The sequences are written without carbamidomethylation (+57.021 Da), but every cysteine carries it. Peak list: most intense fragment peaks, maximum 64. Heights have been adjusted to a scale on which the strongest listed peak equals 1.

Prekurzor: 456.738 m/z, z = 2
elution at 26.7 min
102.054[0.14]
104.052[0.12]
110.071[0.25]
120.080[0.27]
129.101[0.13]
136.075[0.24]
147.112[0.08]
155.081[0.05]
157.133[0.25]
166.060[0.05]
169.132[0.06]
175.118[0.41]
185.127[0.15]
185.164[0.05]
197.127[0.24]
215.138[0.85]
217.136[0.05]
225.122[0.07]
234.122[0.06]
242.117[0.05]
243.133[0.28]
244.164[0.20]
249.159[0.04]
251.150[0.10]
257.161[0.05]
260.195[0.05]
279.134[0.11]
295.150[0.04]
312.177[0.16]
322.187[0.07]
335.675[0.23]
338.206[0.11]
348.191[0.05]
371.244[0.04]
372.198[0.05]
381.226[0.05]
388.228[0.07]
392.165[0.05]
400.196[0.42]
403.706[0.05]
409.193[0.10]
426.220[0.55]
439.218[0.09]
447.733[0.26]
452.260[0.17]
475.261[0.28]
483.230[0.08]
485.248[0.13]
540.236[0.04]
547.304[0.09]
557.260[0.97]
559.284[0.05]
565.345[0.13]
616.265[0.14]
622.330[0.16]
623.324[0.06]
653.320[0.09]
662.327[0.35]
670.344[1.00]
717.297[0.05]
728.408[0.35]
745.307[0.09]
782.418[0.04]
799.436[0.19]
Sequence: ELLMNHR
P(correct): 99%
Modifications: none | Monoisotopic mass: 911.4647 Da | Species: Homo sapiens | Observed mass: 911.461 Da
What each peak is:
- 102.054: a1
- 104.052: imm. M
- 110.071: imm. H
- 175.118: y1
- 215.138: a2
- 225.122: b2-18
- 243.133: b2
- 279.134: y4^2
- 295.150: y2-17
- 312.177: y2
- 335.675: y5^2
- 338.206: b3-18
- 409.193: y3-17
- 426.220: y3
- 447.733: p-18^2
- 540.236: y4-17
- 557.260: y4
- 653.320: y5-17
- 670.344: y5
Apparently also in the isolation window: LAYIAHPK (2+), giving y1 147.112, b2 185.127, y2 244.164, b3 348.191, y3 381.226, y4 452.260, y5 565.345, y6 728.408

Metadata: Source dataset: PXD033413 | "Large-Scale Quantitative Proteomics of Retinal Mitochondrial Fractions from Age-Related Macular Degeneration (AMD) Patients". Sample organism: Homo sapiens. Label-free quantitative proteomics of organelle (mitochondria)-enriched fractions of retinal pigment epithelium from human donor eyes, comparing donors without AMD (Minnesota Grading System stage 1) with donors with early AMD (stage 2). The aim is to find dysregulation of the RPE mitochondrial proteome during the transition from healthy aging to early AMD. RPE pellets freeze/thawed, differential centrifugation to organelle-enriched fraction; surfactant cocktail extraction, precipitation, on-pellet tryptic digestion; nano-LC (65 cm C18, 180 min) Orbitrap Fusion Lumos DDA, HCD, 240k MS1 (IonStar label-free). Experimental condition: material: retinal pigment epithelium, organelle-enriched fraction; clinical group: no AMD (Minnesota Grading System stage 1). Digestion was done with trypsin. Note that the instrument was Orbitrap Fusion Lumos.